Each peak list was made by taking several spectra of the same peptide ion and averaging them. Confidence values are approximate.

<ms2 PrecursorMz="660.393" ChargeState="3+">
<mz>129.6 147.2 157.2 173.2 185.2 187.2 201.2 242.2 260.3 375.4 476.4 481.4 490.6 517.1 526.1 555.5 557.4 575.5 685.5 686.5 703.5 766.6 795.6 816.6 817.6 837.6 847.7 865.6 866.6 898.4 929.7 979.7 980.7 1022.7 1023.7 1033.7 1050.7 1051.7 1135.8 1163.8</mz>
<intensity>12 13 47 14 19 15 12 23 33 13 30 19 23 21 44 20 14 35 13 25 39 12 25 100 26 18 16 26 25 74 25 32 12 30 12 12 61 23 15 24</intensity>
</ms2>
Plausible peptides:
#1 ALTLRPGGVNAIIQVTDLK, secure, 99%
Backbone bonds with an ion: 14 of 18
Ions assigned: 147.2 (y_1+), 260.3 (y_2+), 375.4 (y_3+), 476.4 (y_4+), 575.5 (y_5+), 703.5 (y_6+), 816.6 (y_7+), 929.7 (y_8+), 847.7 (y_16++), 898.4 (y_17++), 185.2 (b_2+), 555.5 (b_5+), 766.6 (b_8+), 865.6 (b_9+), 979.7 (b_10+), 490.6 (b_10++), 1050.7 (b_11+), 526.1 (b_11++), 1163.8 (b_12+), 242.2 (y_2-H2O+), 557.4 (y_5-H2O+), 685.5 (y_6-H2O+), 686.5 (y_6-NH3+), 481.4 (b_10-H2O++), 1033.7 (b_11-NH3+), 517.1 (b_11-H2O++), 157.2 (a_2+), 817.6 (y_7+ 13C), 980.7 (b_10+ 13C), 1051.7 (b_11+ 13C)

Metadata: Biological source: Zea mays. Fragmented by HCD. MS2 resolution: low (0.5 m/z tolerance).